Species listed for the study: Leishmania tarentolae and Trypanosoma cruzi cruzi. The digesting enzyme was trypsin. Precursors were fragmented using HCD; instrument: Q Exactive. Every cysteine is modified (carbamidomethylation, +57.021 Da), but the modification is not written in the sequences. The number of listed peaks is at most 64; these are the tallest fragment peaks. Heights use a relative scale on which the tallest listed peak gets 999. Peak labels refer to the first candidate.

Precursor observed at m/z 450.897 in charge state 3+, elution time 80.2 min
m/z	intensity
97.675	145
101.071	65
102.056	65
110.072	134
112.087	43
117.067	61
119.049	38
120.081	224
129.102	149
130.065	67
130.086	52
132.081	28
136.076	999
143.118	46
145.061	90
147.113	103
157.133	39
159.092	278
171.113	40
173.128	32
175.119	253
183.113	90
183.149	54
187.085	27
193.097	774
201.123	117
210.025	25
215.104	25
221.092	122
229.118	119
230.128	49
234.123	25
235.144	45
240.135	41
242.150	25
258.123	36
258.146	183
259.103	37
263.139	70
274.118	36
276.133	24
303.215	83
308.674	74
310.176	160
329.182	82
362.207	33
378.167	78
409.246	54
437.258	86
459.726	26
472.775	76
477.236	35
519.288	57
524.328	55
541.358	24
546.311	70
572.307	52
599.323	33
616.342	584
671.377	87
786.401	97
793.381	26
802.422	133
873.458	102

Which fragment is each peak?
136.076: imm(Y); 193.097: a(2); 616.342: y(5); 159.092: imm(W); 175.119: y(1); 258.146: int. EK; 802.422: y(6); 221.092: b(2); 873.458: y(7); 145.061: int. SG; 303.215: y(2); 329.182: int. SGLA; 308.674: y(5)++; 102.056: imm(E); 117.067: int. SG-CO; 519.288: y(4); 230.128: int. AW-CO; 143.118: int. GL-CO; 112.087: imm(R-NH3); 240.135: int. EK-H2O; 171.113: int. GL; 258.123: int. AW; 242.150: int. GLA

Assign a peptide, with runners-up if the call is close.
GYSGLAWPSEKR (very strong)
Apparently also in the isolation window: LDVYVYK [z=2] - 147.113: y(1); 229.118: b(2); 310.176: y(2); 409.246: y(3); 572.307: y(4); 671.377: y(5); 786.401: y(6)